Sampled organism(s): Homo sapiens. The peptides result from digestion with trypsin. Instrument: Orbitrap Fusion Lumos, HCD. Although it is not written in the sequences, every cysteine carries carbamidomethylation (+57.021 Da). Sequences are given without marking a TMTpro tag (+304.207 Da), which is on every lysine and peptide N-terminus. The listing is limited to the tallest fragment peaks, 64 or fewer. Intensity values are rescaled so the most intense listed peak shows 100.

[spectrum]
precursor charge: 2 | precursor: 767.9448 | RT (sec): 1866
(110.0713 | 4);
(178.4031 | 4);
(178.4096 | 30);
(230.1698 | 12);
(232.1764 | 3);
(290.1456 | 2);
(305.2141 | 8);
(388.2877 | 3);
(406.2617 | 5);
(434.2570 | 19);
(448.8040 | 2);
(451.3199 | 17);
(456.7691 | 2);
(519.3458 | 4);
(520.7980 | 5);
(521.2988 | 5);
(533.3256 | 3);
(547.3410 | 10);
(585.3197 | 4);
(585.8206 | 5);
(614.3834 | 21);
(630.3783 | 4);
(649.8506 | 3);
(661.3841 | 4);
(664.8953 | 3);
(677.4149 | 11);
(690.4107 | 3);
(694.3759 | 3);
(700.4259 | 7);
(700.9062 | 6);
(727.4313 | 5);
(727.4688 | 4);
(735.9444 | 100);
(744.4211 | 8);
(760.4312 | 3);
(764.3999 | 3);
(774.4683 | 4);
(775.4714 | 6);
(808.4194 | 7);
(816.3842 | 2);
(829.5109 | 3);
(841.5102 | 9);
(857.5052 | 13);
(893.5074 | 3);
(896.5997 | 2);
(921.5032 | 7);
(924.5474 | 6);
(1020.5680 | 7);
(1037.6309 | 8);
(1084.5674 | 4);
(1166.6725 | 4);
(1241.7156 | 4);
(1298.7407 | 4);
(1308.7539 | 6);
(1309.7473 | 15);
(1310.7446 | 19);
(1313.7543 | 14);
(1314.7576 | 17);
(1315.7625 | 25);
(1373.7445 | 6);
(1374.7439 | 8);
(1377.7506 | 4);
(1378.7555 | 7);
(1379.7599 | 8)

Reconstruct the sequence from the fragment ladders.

The precursor m/z of 767.9448 at charge 2+ translates to a neutral mass of 1533.875 Da.

y series (read from the C-terminus; start 19.018, water plus a proton):
y1 451.3199: +432.3021 = K(+304.21)
y2 614.3834: +163.0635 = Y
y3 727.4688: +113.0854 = L/I
y4 841.5102: +114.0414 = N
The whole peptide (MH+) lies 693.37 above the last y ion, matching a gap that this step does not resolve

b ladder as read from the N-terminus, with a proton (1.007) as the base:
b1 434.2570: +433.2497 = E with the terminal +304.21
b2 547.3410: +113.0840 = L/I
b3 694.3759: +147.0349 = M(+15.99)
b4 808.4194: +114.0435 = N
b5 921.5032: +113.0838 = L/I
b6 1084.5674: +163.0642 = Y
From the end of the b ladder to the whole peptide (MH+, less water): 432.30 = K(+304.21)

Matched to ELM[+15.9949]NIYK, 1533.872 Da calc. The mass differences alone cannot distinguish L from I.

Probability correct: 0.99
Fragment annotation:
305.2141	whole tag
406.2617	a1
434.2570	b1
451.3199	y1
519.3458	a2
547.3410	b2
614.3834	y2
630.3783	b3-CH4SO
694.3759	b3
727.4688	y3
735.9444	prec-CH4SO²⁺
744.4211	b4-CH4SO
808.4194	b4
841.5102	y4
857.5052	b5-CH4SO
893.5074	a5
921.5032	b5
924.5474	y5-CH4SO
1020.5680	b6-CH4SO
1037.6309	y6-CH4SO
1084.5674	b6